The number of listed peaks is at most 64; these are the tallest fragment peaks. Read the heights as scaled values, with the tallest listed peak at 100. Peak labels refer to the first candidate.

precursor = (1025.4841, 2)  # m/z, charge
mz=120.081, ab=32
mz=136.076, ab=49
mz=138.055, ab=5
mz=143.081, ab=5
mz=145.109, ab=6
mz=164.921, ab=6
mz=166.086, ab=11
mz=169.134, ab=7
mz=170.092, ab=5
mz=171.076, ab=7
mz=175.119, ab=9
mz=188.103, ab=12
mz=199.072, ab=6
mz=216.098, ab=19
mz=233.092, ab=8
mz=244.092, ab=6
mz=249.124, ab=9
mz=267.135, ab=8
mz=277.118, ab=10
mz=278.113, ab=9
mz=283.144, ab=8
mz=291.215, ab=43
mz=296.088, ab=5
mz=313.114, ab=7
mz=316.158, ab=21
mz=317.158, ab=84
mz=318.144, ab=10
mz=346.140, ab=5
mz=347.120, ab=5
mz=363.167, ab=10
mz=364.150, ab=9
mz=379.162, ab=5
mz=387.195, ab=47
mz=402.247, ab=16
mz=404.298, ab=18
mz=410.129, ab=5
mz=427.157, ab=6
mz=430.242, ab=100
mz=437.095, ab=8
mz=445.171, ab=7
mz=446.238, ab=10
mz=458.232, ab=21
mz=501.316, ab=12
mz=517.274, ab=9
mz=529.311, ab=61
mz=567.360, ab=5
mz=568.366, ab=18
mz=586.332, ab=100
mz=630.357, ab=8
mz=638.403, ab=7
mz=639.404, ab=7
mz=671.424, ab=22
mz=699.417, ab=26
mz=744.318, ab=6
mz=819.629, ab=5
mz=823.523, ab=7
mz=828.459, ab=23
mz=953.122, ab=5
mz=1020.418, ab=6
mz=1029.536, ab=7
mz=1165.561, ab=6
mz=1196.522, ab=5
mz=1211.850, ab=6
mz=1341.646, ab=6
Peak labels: imm F = 120.081, imm Y = 136.076, tag ion = 145.109, y(1)+ = 166.086, internal NT-CO = 188.103, internal NT = 216.098, internal NE = 244.092, y(2)-H2O+ = 249.124, y(2)+ = 267.135, internal YN = 278.113, b(2)+ = 317.158, y(3)-H2O+ = 363.167, y(3)-NH3+ = 364.150, internal YNT = 379.162, a(3)+ = 402.247, b(3)+ = 430.242, internal ESNN = 445.171, a(4)+ = 501.316, b(4)+ = 529.311, b(5)+ = 586.332, a(6)+ = 671.424, b(6)+ = 699.417, b(7)+ = 828.459, b(9)+ = 1029.536, b(12)-H2O+ = 1341.646
Peptide: [iTRAQ4plex]-GDLVGIESNNESFYNTF, 0.99
Modifications: an iTRAQ 4-plex tag on the N-terminus | Molecular formula: C88[13C]3H132N21[15N]O32 | Bonds covered: 9 of 16 | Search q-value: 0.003 | Protein's organism: Mus musculus | Measured neutral mass: 2048.954 Da | Specificity: one end was not made by the enzyme

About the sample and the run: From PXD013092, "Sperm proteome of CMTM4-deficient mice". Biological source: Mus musculus. Experimental condition: material: sperm; itraq mix: Cmtm4 knockout and wild type. Digest: trypsin. The mass spectrometer was Q Exactive.